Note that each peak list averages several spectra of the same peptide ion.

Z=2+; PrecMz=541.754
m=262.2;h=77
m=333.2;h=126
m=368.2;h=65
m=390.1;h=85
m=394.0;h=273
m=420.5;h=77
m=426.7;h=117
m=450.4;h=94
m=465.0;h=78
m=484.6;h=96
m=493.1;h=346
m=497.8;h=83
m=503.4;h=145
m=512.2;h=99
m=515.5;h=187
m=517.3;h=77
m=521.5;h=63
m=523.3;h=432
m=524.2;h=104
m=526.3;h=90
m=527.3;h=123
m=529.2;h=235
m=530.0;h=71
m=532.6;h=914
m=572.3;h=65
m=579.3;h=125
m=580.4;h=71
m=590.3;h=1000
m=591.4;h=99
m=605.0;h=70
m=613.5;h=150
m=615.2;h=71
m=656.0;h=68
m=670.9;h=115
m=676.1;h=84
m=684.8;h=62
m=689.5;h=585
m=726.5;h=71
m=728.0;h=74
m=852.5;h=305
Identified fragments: 262.2 is y2 +DK | 390.1 is y3 +Q | 503.4 is y4 +L | 590.3 is y5 +S | 689.5 is y6 +V | 852.5 is y7 +Y | 426.7 is y7(2+) | 484.6 is y8(2+) +D | 394.0 is b3 +DDY | 493.1 is b4 +V | 572.3 is y5-H2O | 532.6 is p-H2O(2+) | 591.4 is y5 M+1
Leading candidate: DDYVSLQDK
Reliability: very strong, 99%
Elemental formula: C46H71N11O19 | Explained intensity: 58% | Bonds covered: 7 of 8 | Order not shown by the fragments: D8-K9

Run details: The sample was prepared from Schizosaccharomyces pombe. Precursor fragmentation: CID. Low-resolution MS/MS; allow 0.5 m/z on fragment masses.